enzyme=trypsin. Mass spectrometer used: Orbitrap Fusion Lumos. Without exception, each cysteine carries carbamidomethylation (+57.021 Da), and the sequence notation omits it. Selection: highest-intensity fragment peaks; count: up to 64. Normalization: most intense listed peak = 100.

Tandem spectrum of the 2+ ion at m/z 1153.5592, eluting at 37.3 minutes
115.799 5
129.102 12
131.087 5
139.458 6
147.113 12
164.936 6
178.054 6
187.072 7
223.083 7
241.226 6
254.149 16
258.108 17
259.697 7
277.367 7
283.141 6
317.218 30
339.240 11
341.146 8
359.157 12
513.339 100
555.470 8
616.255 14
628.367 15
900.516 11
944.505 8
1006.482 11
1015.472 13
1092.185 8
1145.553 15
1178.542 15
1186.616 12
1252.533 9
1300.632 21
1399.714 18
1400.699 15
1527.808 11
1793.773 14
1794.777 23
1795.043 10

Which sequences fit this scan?
DAATQEYKVDNQDSIDPVGIK - confident, 99%

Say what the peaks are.
147.113 is y1 | 317.218 is y3 | 513.339 is y5 | 628.367 is y6 | 1300.632 is y12 | 1399.714 is y13 | 1527.808 is y14 | 187.072 is b2 | 258.108 is b3 | 359.157 is b4 | 616.255 is b6 | 1006.482 is b9 | 1793.773 is b16 | 129.102 is y1-H2O | 341.146 is b4-H2O | 254.149 is internal PVG | 1794.777 is b16 isotope

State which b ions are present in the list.
b2, b3, b4, b6, b9 and b16.